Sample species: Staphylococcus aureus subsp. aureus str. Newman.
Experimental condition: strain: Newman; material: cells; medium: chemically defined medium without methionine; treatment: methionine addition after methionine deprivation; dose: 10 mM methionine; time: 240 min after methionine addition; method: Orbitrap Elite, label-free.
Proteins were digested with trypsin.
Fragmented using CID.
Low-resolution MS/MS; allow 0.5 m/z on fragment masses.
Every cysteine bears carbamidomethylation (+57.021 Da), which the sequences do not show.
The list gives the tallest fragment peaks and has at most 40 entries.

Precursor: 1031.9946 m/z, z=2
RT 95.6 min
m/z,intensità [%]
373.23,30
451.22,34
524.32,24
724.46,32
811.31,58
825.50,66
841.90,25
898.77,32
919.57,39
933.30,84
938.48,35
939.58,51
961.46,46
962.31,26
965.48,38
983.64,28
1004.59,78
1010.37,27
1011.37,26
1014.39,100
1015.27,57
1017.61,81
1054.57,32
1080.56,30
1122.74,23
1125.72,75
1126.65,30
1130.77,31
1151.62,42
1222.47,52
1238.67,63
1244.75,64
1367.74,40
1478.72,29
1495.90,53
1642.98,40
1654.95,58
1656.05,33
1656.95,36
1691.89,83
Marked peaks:
b5-H2O	451.22
y4	524.32
y6	724.46
y7	811.31
b8	825.50
y16++	898.77
b9	938.48
y8	939.58
y18++	983.64
y9	1054.57
y10	1125.72
y10 M+1	1126.65
y11	1238.67
y12	1367.74
y13-NH3	1478.72
y13	1495.90
b16	1654.95
b16 M+1	1656.05
Ranking:
1) [Delta:H(2)C(2)]-AGINSVQELADKSEADMMK (confidence 85%)
2) none of these (confidence 15%)
Mods: an acetaldehyde adduct on the N-terminus
Calculated mass: 2061.9711 Da
Precursor error: +1.7 ppm
Bonds covered: 12 of 18
Protein match: DNA-directed RNA polymerase subunit alpha (rpoA, A6QJ66)
Species: Staphylococcus aureus
Measured neutral mass: 2061.975 Da
Order taken from the database: G2-I3, N4-V6, E14-A15, M17-K19